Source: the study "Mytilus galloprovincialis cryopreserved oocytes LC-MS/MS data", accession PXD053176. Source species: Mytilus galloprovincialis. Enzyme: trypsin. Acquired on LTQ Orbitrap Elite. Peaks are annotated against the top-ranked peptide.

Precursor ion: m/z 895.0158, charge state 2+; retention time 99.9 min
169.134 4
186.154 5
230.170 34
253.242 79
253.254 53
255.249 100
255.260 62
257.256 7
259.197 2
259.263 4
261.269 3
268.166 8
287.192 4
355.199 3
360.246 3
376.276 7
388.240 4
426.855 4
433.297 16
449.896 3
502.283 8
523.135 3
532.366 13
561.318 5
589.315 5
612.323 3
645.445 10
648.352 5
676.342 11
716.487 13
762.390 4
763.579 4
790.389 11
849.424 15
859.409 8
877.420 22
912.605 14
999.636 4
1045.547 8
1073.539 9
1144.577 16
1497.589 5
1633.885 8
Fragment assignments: 230.170 (cleaved tag), 877.420 (b7), 433.297 (y2), 1144.577 (b10), 849.424 (a7), 912.605 (y7), 716.487 (y5), 532.366 (y3), 790.389 (b6), 676.342 (b5), 645.445 (y4), 1073.539 (b9), 1045.547 (a9), 502.283 (b3), 268.166 (int PVA), 859.409 (b7-H2O), 376.276 (y1), 561.318 (a4), 589.315 (b4), 648.352 (a5), 999.636 (y8), 762.390 (a6), 287.192 (b1), 388.240 (b2), 360.246 (a2), 355.199 (int SPVA), 259.197 (a1)
Sequence: (+229.16)-GTNSSNSPVALVGK(+229.16) (secure, 99%)
Calculated monoisotopic mass: 1788.0147 Da; Error: +1.3 ppm; Share of listed intensity explained: 43%; Bonds covered: 12 of 13; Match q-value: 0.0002; Protein match: Cytosol aminopeptidase (MGAL_10B092340A, A0A8B6DRY9); Location: 290-303